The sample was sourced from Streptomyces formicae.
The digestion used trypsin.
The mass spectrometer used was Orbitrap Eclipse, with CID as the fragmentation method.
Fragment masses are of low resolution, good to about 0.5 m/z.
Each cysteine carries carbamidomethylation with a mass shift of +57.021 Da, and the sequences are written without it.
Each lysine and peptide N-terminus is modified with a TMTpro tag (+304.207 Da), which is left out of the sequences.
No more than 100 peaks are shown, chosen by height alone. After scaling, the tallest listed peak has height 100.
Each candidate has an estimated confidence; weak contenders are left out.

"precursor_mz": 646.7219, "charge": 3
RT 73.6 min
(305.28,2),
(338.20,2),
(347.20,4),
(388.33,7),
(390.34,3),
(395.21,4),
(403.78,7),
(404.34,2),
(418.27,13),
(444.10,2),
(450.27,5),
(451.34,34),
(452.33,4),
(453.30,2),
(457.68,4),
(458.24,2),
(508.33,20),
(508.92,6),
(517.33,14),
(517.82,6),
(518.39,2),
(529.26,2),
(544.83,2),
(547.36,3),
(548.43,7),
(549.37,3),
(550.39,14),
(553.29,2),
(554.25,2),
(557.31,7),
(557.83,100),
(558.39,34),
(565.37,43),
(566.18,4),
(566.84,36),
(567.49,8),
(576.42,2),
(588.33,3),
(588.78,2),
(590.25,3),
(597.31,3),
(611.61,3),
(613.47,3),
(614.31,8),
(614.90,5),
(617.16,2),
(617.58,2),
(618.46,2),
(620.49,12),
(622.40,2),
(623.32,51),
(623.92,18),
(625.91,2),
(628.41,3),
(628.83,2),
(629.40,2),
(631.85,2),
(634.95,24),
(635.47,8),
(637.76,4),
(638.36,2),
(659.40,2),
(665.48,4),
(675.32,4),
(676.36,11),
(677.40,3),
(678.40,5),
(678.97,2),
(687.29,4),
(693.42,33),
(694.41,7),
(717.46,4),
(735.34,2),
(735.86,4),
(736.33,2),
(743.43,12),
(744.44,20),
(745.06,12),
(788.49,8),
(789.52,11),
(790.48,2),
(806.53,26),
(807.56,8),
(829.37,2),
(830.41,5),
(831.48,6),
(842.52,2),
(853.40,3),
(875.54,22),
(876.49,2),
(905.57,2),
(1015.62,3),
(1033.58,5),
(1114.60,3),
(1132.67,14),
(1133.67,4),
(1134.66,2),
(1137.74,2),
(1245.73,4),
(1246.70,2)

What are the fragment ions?
451.34 y1 +K, 565.37 y2 +N, 693.42 y3 +Q, 806.53 y4 +L, 905.57 y5 +V, 588.33 b3 +AVL, 717.46 b4 +E, 875.54 b6 +AS, 1033.58 b8 +GT, 517.33 b8++, 1132.67 b9 +V, 566.84 b9++, 1245.73 b10 +L, 623.32 b10++, 744.44 b12++ +QN, 547.36 y2-H2O, 789.52 y4-NH3, 1015.62 b8-H2O, 508.33 b8-H2O++, 557.83 b9-H2O++, 614.31 b10-H2O++, 676.36 y10++ or y3-NH3, 452.33 y1 13C, 566.18 y2 13C, 694.41 y3 13C, 790.48 y4-NH3 13C, 807.56 y4 13C, 876.49 b6 13C, 1246.70 b10 13C

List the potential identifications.
AVLEASGTVLQNK, probability 0.99